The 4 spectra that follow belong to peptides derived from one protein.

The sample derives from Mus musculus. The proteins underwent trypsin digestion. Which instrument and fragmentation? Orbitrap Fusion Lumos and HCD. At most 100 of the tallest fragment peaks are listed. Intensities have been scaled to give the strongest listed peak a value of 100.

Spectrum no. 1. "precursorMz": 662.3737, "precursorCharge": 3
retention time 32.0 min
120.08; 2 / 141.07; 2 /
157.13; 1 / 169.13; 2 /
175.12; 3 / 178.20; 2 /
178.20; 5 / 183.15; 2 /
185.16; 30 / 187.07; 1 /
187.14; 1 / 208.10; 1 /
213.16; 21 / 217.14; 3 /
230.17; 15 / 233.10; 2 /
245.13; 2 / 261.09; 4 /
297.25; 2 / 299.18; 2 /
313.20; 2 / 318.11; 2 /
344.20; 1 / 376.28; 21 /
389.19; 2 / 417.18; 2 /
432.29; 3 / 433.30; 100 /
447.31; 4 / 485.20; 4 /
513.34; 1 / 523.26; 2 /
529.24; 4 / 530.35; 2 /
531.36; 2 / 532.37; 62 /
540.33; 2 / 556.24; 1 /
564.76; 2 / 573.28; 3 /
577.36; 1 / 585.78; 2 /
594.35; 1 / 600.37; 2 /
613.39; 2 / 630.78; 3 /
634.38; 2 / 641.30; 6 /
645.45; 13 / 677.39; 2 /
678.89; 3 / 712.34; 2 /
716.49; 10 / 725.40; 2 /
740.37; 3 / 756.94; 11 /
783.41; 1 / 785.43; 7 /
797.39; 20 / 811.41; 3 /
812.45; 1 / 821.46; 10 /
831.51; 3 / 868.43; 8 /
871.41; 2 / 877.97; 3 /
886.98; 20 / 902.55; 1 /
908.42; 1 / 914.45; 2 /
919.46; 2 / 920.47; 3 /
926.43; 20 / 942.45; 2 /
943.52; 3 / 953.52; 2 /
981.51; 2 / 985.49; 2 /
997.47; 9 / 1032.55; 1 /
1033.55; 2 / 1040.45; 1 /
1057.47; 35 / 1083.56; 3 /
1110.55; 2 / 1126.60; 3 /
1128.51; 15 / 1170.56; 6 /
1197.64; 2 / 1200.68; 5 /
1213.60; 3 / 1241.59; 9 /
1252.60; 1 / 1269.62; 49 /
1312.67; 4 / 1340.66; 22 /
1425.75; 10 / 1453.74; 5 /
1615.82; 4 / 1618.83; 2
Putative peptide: VLMEGVRPSNADALVGK(tmt), 99%
Fragment matches:
ion	m/z
y(1)	376.28
y(2)	433.30
y(3)	532.37
y(4)	645.45
y(5)	716.49
y(6)	831.51
y(7)	902.55
y(10)	1200.68
y(11)++	678.89
y(13)++	756.94
y(14)++	821.46
y(15)++	886.98
y(16)++	943.52
b(2)	213.16
b(3)	344.20
b(7)	785.43
b(10)	1083.56
b(12)	1269.62
b(13)	1340.66
b(14)	1453.74
y(14)-H2O++	812.45
y(15)-H2O++	877.97
b(12)-NH3	1252.60
a(2)	185.16
a(13)	1312.67
a(14)	1425.75
internal EG	187.07
internal LM-CO	217.14
internal ME-CO	233.10
internal LM	245.13
internal ME	261.09
internal GVR	313.20
internal MEG	318.11
internal MEGV	417.18
internal PSNAD	485.20
internal PSNADA	556.24
intact tag	230.17

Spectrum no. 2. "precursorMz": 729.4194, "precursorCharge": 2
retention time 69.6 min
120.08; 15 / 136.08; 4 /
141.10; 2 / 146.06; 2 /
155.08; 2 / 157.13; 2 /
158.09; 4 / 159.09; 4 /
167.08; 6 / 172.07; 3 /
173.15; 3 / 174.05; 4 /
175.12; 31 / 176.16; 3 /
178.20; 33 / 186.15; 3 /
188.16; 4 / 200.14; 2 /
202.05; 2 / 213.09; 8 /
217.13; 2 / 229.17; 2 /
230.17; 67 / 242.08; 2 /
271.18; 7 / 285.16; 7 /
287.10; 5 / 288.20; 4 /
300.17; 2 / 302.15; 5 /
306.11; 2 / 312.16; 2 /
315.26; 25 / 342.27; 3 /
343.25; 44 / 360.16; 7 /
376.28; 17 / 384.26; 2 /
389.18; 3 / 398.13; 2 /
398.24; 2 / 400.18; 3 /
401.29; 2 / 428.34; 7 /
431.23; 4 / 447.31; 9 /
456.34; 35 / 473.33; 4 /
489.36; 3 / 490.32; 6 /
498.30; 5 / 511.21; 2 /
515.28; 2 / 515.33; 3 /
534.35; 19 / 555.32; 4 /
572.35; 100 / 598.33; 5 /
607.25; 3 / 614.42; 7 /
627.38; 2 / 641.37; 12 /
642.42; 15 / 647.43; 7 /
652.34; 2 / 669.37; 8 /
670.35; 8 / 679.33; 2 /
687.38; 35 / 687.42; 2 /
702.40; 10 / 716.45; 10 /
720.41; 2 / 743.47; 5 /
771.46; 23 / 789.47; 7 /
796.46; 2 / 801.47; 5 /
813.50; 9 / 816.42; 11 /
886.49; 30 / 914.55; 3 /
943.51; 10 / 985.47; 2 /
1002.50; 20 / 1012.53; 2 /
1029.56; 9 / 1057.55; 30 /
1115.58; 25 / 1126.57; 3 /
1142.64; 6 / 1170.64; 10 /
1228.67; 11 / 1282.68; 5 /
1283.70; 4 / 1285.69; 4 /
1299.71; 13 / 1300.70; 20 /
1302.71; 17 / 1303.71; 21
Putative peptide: (tmt)-LLWEN(deam)GNLLR, 99%
Fragment matches:
ion	m/z
y(1)	175.12
y(2)	288.20
y(3)	401.29
y(4)	515.33
y(5)	572.35
y(6)	687.38
y(7)	816.42
y(8)	1002.50
y(9)	1115.58
b(1)	343.25
b(2)	456.34
b(3)	642.42
b(4)	771.46
b(5)	886.49
b(6)	943.51
b(7)	1057.55
b(8)	1170.64
y(1)-NH3	158.09
y(2)-NH3	271.18
y(3)-NH3	384.26
y(4)-NH3	498.30
y(5)-NH3	555.32
y(6)-NH3	670.35
y(8)-NH3	985.47
a(1)	315.26
a(2)	428.34
a(3)	614.42
a(4)	743.47
a(7)	1029.56
a(8)	1142.64
precursor-H2O++	720.41
internal GN	172.07
internal GNL	285.16
internal N(deam)GN	287.10
internal LW	300.17
internal GNLL	398.24
internal N(deam)GNL	400.18
W immonium	159.09
intact tag	230.17

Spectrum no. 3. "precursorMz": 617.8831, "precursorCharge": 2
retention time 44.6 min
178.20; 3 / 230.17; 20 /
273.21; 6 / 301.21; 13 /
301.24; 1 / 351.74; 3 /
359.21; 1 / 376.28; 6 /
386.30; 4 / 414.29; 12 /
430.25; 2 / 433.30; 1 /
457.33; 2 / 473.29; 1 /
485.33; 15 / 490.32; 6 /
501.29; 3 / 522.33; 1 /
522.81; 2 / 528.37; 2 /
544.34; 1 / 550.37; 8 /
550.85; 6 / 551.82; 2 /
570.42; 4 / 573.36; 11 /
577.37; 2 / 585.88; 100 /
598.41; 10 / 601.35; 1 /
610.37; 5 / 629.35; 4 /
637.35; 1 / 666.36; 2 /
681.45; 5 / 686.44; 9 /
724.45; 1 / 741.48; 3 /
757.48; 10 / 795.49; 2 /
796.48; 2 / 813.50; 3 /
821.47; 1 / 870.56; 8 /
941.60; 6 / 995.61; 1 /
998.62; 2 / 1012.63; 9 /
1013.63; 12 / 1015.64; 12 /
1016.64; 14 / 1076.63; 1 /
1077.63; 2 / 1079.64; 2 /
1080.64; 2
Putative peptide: (tmt)-ALALM(ox)NK(tmt), 99%
Fragment matches:
ion	m/z
y(1)	376.28
y(2)	490.32
y(3)	637.35
y(5)	821.47
b(1)	301.21
b(2)	414.29
b(3)	485.33
b(4)	598.41
y(2)-NH3	473.29
y(3)-CH4SO	573.36
y(4)-CH4SO	686.44
y(5)-CH4SO	757.48
y(6)-CH4SO	870.56
b(5)-CH4SO	681.45
b(6)-CH4SO	795.49
a(1)	273.21
a(2)	386.30
a(3)	457.33
a(4)	570.42
precursor-CH4SO++	585.88
intact tag	230.17

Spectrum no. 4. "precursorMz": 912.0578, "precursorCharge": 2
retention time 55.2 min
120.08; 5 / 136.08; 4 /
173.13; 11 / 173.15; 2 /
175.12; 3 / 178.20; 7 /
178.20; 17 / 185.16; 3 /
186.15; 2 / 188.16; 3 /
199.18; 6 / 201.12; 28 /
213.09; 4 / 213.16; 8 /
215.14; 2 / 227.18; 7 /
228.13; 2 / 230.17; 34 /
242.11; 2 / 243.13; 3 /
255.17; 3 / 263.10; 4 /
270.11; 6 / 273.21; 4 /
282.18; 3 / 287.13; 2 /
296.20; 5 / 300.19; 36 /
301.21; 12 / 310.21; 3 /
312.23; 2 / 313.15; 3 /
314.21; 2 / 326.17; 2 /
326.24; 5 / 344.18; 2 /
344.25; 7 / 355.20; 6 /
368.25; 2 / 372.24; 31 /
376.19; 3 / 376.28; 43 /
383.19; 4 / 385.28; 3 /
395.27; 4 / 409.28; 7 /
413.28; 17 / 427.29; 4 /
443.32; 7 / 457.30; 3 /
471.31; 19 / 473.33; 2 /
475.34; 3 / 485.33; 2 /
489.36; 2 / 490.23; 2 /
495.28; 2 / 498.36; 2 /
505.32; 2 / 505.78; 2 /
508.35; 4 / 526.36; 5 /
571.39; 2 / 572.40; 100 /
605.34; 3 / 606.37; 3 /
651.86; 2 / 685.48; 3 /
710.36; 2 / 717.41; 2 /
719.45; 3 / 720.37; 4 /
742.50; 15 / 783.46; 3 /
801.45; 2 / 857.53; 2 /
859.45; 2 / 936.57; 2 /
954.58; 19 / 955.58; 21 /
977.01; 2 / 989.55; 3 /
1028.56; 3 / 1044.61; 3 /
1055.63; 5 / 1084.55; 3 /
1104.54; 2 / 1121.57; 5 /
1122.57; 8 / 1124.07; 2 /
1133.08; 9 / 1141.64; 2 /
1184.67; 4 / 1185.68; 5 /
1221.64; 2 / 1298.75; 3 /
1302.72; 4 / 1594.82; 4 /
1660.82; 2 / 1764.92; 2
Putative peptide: TVVILIETPDGIPVK(tmt), 99%
Fragment matches:
ion	m/z
y(1)	376.28
y(2)	475.34
y(3)	572.40
y(4)	685.48
y(5)	742.50
y(6)	857.53
y(7)	954.58
y(8)	1055.63
y(9)	1184.67
b(2)	201.12
b(3)	300.19
b(4)	413.28
b(5)	526.36
y(7)-H2O	936.57
b(3)-H2O	282.18
b(4)-H2O	395.27
b(5)-H2O	508.35
a(2)	173.13
a(4)	385.28
a(5)	498.36
internal VI-CO	185.16
internal IL-CO	199.18
internal PD	213.09
internal VI	213.16
internal IE-CO	215.14
internal IL	227.18
internal IE	243.13
internal PDG	270.11
internal IPV	310.21
internal VVI	312.23
internal IET-H2O	326.17
internal VIL	326.24
internal IET	344.18
internal PDGI	383.19
intact tag	230.17
y(7) 13C	955.58

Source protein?
Complement C3 (C3, P01027).